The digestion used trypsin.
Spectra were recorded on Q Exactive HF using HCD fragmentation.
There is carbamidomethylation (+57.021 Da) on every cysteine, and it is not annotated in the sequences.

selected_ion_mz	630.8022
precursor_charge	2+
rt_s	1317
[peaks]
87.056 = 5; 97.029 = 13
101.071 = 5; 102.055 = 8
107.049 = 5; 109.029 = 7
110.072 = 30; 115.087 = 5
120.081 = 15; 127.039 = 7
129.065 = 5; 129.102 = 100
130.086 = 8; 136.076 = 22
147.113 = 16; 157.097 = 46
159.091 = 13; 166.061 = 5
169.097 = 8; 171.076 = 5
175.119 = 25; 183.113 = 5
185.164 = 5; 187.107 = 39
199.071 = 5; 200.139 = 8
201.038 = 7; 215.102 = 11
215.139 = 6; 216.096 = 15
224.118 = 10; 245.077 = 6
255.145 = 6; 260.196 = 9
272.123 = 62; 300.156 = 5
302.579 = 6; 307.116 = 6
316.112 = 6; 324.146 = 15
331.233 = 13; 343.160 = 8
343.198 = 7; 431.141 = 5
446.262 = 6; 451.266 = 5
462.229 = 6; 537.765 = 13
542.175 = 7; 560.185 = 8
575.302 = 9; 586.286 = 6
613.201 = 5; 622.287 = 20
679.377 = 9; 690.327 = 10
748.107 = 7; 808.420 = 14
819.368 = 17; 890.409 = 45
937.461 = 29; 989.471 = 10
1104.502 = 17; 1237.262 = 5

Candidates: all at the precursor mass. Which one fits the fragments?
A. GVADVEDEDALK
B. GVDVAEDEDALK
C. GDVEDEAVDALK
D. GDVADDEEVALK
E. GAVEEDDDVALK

B
Matched b and y ion counts: 10 for A, 12 for B, 6 for C, 6 for D and 4 for E.

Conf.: 0.99
Ions assigned:
  102.06 E immonium
  129.10 a_2
  130.09 y_1-17
  147.11 y_1
  157.10 b_2
  187.11 internal VD-28
  215.10 internal VD
  245.08 internal ED
  260.20 y_2
  272.12 b_3
  300.16 internal VAE
  316.11 internal AED
  331.23 y_3
  431.14 internal DEDA
  446.26 y_4
  575.30 y_5
  622.29 precursor-17^2
  690.33 y_6
  819.37 y_7
  890.41 y_8
  989.47 y_9
  1104.50 y_10